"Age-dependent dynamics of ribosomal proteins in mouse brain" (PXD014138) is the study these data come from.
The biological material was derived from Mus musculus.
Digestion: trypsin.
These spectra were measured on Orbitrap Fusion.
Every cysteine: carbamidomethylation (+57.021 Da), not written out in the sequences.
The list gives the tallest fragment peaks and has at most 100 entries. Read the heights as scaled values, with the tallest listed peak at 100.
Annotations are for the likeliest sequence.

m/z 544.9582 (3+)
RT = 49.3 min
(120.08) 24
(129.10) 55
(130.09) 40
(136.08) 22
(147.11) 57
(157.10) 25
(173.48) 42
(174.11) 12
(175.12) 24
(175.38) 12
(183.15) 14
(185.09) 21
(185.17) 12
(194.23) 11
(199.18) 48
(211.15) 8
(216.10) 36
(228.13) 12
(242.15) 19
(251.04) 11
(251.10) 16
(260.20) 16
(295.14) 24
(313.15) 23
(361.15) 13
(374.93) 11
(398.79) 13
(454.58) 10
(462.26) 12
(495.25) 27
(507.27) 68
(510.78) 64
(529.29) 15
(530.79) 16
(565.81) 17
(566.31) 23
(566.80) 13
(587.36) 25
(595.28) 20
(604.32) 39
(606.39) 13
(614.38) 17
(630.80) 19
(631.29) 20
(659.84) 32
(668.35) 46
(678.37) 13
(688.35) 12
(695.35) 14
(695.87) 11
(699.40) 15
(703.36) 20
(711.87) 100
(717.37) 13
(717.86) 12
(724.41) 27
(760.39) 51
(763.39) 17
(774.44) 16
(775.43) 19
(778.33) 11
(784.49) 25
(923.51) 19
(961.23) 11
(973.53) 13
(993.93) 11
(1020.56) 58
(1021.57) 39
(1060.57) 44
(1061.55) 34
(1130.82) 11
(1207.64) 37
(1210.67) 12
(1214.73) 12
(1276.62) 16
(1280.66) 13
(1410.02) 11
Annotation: y1 at 147.11, y2 at 260.20, y8 at 973.53, y9 at 1060.57, y9 2+ at 530.79, y10 at 1207.64, y10 2+ at 604.32, y11 2+ at 668.35, y12 2+ at 711.87, y13 2+ at 760.39, y13 3+ at 507.27, b2 at 211.15, y1-H2O at 129.10, y1-NH3 at 130.09, y11-NH3 2+ at 659.84, y12-NH3 2+ at 703.36, a2 at 183.15, immonium F at 120.08
Hits:
1) IPSQFSEEERVAIK, 99%
Mods: none
Chemical formula: C72H117N19O24
Explained intensity: 37%
Measured neutral mass: 1631.853 Da